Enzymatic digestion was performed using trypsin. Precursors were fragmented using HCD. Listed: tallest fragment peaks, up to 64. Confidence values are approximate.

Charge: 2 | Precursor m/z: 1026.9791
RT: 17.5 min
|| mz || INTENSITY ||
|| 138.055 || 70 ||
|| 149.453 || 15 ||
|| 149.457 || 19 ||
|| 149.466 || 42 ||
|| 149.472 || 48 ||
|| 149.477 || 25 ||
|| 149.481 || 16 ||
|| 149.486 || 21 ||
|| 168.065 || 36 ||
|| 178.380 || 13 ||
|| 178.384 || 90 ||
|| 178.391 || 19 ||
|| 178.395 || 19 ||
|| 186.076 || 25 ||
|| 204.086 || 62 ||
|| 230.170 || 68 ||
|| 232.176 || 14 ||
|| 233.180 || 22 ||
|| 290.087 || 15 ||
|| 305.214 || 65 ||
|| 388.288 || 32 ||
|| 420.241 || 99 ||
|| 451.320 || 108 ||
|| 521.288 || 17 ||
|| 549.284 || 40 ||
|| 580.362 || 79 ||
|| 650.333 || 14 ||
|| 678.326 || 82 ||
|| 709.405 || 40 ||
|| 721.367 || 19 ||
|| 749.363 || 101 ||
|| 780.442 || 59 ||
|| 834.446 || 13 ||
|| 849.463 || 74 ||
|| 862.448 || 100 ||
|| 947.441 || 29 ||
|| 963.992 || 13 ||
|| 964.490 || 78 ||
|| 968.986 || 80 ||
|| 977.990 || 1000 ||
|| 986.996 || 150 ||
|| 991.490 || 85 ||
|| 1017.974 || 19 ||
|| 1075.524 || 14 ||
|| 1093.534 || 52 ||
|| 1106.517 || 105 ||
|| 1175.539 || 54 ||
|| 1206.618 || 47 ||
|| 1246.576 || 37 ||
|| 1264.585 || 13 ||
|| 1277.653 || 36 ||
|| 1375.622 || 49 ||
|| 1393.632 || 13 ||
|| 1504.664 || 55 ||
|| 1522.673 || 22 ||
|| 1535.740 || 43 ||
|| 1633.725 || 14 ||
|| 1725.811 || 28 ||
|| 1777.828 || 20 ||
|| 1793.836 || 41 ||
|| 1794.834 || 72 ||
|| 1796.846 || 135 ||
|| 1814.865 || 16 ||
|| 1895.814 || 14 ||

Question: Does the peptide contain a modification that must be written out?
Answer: Yes, modified as follows: a TMTpro tag on the N-terminus, phosphorylation on S8 and a TMTpro tag on K12.

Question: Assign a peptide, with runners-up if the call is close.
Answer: (+304.21)-DEEALEDS(+79.97)AEEK(+304.21)
How sure: almost certain, 99%

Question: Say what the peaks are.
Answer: 451.320 = y1, 580.362 = y2, 709.405 = y3, 780.442 = y4, 947.441 = y5, 1375.622 = y9, 1504.664 = y10, 1633.725 = y11, 420.241 = b1, 549.284 = b2, 678.326 = b3, 749.363 = b4, 862.448 = b5, 991.490 = b6, 1106.517 = b7, 849.463 = y5-98, 964.490 = y6-98, 1093.534 = y7-98, 1206.618 = y8-98, 1277.653 = y9-98, 1535.740 = y11-98, 1175.539 = b8-98, 1246.576 = b9-98, 521.288 = a2, 650.333 = a3, 721.367 = a4, 834.446 = a5, 977.990 = p-98^2, 1017.974 = p-18^2, 305.214 = intact tag

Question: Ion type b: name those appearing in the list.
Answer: b1, b2, b3, b4, b5, b6 and b7.